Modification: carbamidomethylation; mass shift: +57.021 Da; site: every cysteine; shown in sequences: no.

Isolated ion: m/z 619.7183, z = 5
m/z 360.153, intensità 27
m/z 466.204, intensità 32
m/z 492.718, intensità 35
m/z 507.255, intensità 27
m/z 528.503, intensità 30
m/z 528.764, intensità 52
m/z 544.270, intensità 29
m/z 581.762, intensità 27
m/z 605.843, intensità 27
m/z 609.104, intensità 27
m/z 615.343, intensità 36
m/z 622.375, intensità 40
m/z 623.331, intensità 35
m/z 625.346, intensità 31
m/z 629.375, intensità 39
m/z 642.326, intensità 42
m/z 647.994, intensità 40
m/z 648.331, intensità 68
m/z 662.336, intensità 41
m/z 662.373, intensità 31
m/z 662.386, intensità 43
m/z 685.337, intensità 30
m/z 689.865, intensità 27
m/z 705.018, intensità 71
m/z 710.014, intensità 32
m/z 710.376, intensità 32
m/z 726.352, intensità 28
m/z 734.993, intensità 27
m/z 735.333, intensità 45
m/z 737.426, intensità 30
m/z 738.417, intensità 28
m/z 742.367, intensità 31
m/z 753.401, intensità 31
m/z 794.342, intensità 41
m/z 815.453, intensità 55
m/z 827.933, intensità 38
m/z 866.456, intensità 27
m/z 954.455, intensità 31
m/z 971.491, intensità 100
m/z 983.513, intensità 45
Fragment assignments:
- y6, 662.34
- y11(2+), 605.84
- y12(2+) +L, 662.39
- y15(2+) +SED, 827.93
- y18(2+) +GTE, 971.49
- y18(3+), 647.99
- y19(3+) +W, 710.01
- b7, 737.43
- y18(3+) 13C, 648.33
Interpretation: LGNKPNLETWGTESEDLKGILHTEIDGK (fairly high)
Formula: C135H216N36O47
Monoisotopic mass: 3093.5619 Da
Mass error: -2.2 ppm
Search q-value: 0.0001
Observed mass: 3093.555 Da
Residues whose order the peaks leave open: L1-L7, E8-T9, G11-E13, S14-D16, K18-H22, T23-K28

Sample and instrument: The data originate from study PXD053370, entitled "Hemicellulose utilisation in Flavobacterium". Sample origin: Flavobacterium sp. F52. Recorded for this sample: strain: DSM2064 (UW101); material: whole cells; medium: minimal A medium with glucose. Peptides were produced with trypsin as the protease. Instrument: Orbitrap Fusion.